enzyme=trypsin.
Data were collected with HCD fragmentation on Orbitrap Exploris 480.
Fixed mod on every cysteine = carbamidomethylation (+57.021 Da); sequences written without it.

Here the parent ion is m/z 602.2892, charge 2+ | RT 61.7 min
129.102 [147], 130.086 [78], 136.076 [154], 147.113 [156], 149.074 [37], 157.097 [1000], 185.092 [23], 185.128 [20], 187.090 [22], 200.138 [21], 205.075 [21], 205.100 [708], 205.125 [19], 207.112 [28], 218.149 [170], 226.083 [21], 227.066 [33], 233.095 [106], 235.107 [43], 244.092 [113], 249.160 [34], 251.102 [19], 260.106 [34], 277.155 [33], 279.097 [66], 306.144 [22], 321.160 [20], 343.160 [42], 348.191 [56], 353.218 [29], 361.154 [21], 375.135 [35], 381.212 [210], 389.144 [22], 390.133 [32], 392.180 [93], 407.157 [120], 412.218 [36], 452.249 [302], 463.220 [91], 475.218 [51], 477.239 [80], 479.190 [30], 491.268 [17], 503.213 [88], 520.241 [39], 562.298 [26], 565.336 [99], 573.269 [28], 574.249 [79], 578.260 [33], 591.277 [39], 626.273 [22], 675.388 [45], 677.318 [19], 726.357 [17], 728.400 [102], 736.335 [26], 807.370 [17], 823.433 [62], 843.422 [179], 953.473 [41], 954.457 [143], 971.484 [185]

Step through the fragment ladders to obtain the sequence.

The 2+ precursor at m/z 602.2892 corresponds to a neutral mass of 1202.564 Da.

y series | from C-terminus | start H2O + H+ (19.018):
y1 147.113: +128.095 = K
y2 218.149: +71.036 = A
y3 381.212: +163.063 = Y
y4 452.249: +71.037 = A
y5 565.336: +113.087 = L/I
y6 728.400: +163.064 = Y
y7 843.422: +115.022 = D
y8 971.484: +128.062 = Q
Last y -> MH+ (whole peptide): 232.09 = a gap (could be M + T, in either order)

From a start of one proton (1.007), the b ions read from the N-terminal end:
b2 233.095: +232.088 = a gap (could be M + T, in either order)
b3 361.154: +128.059 = Q

From these steps alone: <232.088>QDYLAYAK. L stands for leucine or isoleucine, which have the same mass.

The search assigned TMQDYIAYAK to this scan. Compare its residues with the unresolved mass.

232.088: TM, 232.088 by calculation
Its calculated mass is 1202.564 Da, and the precursor gives 1202.564.

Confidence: very strong
Peak annotations: 129.102 y1-H2O; 130.086 y1-NH3; 136.076 Y immonium; 147.113 y1; 185.128 int(IA); 200.138 y2-H2O; 205.100 a2; 207.112 int(AY-CO); 218.149 y2; 233.095 b2; 235.107 int(AY); 244.092 int(QD); 249.160 int(YI-CO); 251.102 int(DY-CO); 260.106 int(MQ); 277.155 int(YI); 279.097 int(DY); 306.144 int(AYA); 348.191 int(YIA); 361.154 b3; 375.135 int(MQD); 381.212 y3; 392.180 int(DYI); 407.157 int(QDY); 452.249 y4; 463.220 int(DYIA); 477.239 y8-H2O^2; 520.241 int(QDYI); 565.336 y5; 728.400 y6; 843.422 y7; 953.473 y8-H2O; 954.457 y8-NH3; 971.484 y8